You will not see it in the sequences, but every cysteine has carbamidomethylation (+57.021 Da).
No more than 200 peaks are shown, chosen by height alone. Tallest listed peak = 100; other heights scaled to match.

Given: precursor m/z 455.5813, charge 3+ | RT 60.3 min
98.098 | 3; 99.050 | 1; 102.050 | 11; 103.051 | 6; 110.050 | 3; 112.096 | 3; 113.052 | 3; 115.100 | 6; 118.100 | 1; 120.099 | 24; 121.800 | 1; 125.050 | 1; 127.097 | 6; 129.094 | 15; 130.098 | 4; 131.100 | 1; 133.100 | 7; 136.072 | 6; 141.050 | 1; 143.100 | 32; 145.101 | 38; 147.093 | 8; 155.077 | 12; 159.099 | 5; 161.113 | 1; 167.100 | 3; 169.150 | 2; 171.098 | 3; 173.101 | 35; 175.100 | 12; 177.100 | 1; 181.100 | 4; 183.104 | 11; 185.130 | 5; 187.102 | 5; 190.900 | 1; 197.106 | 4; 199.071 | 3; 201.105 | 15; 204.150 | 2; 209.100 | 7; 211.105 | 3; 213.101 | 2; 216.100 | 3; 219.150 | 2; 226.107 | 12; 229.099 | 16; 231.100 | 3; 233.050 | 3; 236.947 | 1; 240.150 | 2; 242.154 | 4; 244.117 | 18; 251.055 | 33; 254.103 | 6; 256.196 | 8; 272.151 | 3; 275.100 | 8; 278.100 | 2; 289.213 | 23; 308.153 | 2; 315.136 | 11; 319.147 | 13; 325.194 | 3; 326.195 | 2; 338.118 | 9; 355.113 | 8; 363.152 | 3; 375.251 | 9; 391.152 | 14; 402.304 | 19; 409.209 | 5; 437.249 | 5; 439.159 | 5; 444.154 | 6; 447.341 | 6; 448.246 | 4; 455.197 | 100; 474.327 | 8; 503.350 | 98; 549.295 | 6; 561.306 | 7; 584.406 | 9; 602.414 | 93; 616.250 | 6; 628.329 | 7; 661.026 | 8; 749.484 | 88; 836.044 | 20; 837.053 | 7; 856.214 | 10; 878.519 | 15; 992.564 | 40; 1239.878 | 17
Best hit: TAAENEFVTLK(me)K - 80%; or TAAENEFVTLKK(me) - 10%
Too few site-determining ions to place the modification firmly.
Observed mass: 1363.722 Da
Peak annotations for the first candidate: 155.08 is b2-H2O; 375.25 is y6^2+; 402.30 is y3; 503.35 is y4; 561.31 is y9^2+; 584.41 is y5-H2O; 602.41 is y5; 616.25 is b6; 749.48 is y6; 878.52 is y7; 992.56 is y8

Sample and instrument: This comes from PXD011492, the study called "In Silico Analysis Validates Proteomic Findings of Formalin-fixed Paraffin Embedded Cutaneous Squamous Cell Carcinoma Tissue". Origin (species): Homo sapiens. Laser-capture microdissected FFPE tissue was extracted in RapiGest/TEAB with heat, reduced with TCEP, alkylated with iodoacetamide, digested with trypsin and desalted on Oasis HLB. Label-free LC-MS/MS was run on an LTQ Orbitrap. Recorded for this sample: material: skin tissue, formalin-fixed paraffin-embedded, laser-capture microdissected; clinical group: cutaneous squamous cell carcinoma tumor. The protein sample was treated with trypsin for digestion. Analysis was carried out on LTQ Orbitrap.